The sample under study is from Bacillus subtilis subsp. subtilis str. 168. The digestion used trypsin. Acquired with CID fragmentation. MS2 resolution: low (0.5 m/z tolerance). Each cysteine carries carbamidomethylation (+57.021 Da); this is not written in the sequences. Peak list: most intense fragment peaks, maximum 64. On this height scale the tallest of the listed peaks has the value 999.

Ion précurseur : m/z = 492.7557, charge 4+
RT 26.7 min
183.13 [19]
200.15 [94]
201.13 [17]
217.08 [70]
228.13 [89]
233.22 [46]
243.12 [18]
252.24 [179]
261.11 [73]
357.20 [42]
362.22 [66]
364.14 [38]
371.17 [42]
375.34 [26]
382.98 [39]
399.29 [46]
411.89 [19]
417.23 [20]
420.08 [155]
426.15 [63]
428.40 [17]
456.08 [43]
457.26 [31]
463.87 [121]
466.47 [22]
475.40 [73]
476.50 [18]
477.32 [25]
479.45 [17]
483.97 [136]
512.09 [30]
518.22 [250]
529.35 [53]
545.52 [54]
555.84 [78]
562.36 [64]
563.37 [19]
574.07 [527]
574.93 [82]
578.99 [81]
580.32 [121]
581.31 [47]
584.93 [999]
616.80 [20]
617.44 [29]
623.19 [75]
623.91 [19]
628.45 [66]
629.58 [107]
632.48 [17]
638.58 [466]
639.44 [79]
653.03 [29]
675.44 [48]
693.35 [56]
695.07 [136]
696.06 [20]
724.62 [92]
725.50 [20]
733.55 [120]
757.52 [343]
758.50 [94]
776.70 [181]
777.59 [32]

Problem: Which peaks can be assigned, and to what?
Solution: 252.24: y4++, 545.52: y9++, 574.07: y10++ +G, 638.58: y11++ +E, 695.07: y12++ +I, 463.87: y12+++, 776.70: y13++ +Y, 518.22: y13+++, 584.93: y15+++ +SL, 217.08: b2+ +TD, 580.32: b5+ +SLY, 693.35: b6+ +I, 733.55: b13++, 757.52: y6-NH3+, 629.58: y11-H2O++, 724.62: b13-H2O++, 581.31: b5+ 13C, 758.50: y6-NH3+ 13C

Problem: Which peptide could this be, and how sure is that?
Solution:
  TDSLYIEGVSERDVRTK: firm, 99%

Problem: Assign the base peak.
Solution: The annotation at m/z 584.93 is y15+++, which stands for the last 15 residues (SLYIEGVSERDVRTK), charge 3+.

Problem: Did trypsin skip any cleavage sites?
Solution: Missed cleavage count: 2; located after R12 and R15.

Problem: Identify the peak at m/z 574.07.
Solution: Assignment for m/z 574.07: y10++, i.e. the last 10 residues (GVSERDVRTK), charge 2+.